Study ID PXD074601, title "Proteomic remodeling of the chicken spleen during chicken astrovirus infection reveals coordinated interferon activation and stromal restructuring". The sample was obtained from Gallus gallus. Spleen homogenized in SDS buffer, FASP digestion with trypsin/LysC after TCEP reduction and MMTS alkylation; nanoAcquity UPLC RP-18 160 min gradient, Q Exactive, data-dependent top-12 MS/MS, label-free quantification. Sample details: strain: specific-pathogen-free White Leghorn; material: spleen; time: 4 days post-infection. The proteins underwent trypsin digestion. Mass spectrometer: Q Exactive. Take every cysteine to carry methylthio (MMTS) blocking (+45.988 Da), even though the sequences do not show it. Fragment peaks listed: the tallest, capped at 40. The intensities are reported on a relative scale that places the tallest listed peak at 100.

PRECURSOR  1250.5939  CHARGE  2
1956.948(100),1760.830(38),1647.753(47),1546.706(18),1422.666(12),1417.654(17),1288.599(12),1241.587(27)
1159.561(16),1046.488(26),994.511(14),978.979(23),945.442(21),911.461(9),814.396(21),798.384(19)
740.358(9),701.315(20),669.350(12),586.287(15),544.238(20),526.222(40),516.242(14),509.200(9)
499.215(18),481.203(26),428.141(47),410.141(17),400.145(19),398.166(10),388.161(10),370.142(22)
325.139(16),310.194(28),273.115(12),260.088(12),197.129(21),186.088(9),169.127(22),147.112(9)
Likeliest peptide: QGSN(+0.98)GVPVLTEEELTMLDEFYK
ID confidence: very likely
Calculated mass: 2499.1727 Da
Precursor mass error: +0.2 ppm
Explained intensity: 73%
Backbone bonds with an ion: 15 of 21
From protein: Cell cycle associated protein 1 (CAPRIN1, Q5XNV3)
Residues: 163-184
Protein's organism: Gallus gallus
Neutral mass: 2499.173 Da
Labelled peaks: 147.112 (y1), 586.287 (y4), 701.315 (y5), 814.396 (y6), 945.442 (y7), 1046.488 (y8), 1159.561 (y9), 1288.599 (y10), 1417.654 (y11), 1546.706 (y12), 1647.753 (y13), 1760.830 (y14), 1956.948 (y16), 978.979 (y16++), 186.088 (b2), 273.115 (b3), 544.238 (b6), 740.358 (b8), 370.142 (b4-H2O), 428.141 (b5-NH3), 526.222 (b6-H2O), 516.242 (a6), 1241.587 (prec-H2O++), 197.129 (internal-VP), 260.088 (internal-GSN(+0.98)), 669.350 (internal-PVLTEE)